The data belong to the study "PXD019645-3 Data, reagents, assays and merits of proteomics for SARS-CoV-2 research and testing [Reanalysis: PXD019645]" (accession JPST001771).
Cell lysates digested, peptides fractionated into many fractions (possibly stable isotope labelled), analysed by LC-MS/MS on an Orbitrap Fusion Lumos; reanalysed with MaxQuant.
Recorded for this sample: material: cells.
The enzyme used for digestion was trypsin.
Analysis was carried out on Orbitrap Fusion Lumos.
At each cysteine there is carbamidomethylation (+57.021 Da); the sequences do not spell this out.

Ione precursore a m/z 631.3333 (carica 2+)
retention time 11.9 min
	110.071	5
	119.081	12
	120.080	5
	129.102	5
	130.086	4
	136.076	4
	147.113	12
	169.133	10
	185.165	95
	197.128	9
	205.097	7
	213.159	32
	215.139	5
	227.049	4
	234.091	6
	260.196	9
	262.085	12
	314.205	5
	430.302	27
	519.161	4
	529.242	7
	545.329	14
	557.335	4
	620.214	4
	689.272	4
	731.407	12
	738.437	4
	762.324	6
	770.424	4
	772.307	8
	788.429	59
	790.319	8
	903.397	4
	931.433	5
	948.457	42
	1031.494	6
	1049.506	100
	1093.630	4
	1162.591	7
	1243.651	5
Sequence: VITCGWDGLIK, near certain, 99%
PTMs: only the fixed ones
Calculated monoisotopic mass: 1260.6536 Da
Precursor error: -1.3 ppm
Intensity explained: 82%
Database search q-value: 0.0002
Order not fixed by the main ion series: G8-L9
Fragment ions:
y1-H2O: 129.102
y1-NH3: 130.086
y1: 147.113
a2: 185.165
internal IT-H2O: 197.128
b2: 213.159
internal IT: 215.139
internal TC-CO: 234.091
y2: 260.196
internal TC: 262.085
b3: 314.205
y4: 430.302
internal CGWD: 519.161
y5: 545.329
y6: 731.407
y7-H2O: 770.424
y7: 788.429
y8-NH3: 931.433
y8: 948.457
y9-H2O: 1031.494
y9: 1049.506
y10: 1162.591